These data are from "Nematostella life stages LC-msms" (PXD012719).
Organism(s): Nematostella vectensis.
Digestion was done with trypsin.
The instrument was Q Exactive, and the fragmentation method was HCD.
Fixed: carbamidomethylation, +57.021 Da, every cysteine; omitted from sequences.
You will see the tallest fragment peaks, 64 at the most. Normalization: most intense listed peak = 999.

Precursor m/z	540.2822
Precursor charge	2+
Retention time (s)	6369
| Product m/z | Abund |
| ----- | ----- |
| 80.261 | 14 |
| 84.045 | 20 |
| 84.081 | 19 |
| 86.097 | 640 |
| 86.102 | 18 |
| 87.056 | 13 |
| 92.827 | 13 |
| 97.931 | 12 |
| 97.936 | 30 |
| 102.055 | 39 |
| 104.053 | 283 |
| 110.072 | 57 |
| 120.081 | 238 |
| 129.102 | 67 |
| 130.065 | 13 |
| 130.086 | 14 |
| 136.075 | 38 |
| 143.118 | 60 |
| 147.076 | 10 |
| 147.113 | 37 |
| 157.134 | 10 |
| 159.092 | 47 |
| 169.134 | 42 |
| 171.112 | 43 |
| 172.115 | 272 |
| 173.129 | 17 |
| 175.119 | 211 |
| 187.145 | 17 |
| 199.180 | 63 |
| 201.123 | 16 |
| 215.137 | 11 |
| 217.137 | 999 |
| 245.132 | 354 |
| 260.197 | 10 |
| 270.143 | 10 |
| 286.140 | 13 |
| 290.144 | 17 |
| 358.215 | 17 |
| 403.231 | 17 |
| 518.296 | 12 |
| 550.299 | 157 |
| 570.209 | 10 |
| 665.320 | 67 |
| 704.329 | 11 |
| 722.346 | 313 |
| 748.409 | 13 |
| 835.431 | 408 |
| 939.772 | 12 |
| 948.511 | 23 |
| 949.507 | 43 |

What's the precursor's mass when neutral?
The neutral mass is 1078.550 Da, from (m/z − 1.00728) × 2.

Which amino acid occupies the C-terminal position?
Arginine, R.

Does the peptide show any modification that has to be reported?
The answer is no.

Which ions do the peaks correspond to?
217.137 a2, 86.097 immonium L/I, 835.431 y7, 245.132 b2, 722.346 y6, 104.053 immonium M, 120.081 immonium F, 175.119 y1, 550.299 y4, 665.320 y5, 143.118 int LG-CO, 171.112 int LG, 948.511 y8, 290.144 y2, 403.231 y3, 358.215 b3, 286.140 int LGD, 704.329 y6-H2O

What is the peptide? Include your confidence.
MLLGDFIDR (confidence 0.99)

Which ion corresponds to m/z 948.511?
m/z 948.511 is due to y8, that is, the last 8 residues (LLGDFIDR), charge 1+.

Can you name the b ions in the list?
b2 and b3.

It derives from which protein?
JmjC domain-containing protein (NEMVEDRAFT_v1g248390, A7T0R8), residues 85 to 93.